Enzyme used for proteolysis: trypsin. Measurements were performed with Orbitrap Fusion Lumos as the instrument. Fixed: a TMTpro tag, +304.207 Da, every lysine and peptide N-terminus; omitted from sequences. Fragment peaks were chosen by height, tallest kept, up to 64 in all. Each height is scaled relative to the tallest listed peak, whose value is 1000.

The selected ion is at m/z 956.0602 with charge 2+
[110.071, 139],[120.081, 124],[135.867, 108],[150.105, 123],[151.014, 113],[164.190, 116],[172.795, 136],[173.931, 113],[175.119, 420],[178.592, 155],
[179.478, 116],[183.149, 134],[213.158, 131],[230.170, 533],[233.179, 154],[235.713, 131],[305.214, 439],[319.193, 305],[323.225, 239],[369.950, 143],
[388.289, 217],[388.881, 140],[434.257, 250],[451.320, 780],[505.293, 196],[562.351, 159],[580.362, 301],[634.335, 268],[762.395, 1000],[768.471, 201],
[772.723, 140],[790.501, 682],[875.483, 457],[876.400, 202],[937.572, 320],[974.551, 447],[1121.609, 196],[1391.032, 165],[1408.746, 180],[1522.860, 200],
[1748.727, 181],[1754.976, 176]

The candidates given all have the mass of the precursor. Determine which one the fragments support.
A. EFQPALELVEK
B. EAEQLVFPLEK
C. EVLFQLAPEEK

B fits best.

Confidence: high, 99%
Assignments:
| m/z | ion |
|---|---|
| 120.081 | imm F |
| 213.158 | int. LV |
| 305.214 | intact tag |
| 434.257 | b1 |
| 451.320 | y1 |
| 505.293 | b2 |
| 562.351 | y2-H2O |
| 580.362 | y2 |
| 634.335 | b3 |
| 762.395 | b4 |
| 790.501 | y4 |
| 875.483 | b5 |
| 937.572 | y5 |
| 974.551 | b6 |
| 1121.609 | b7 |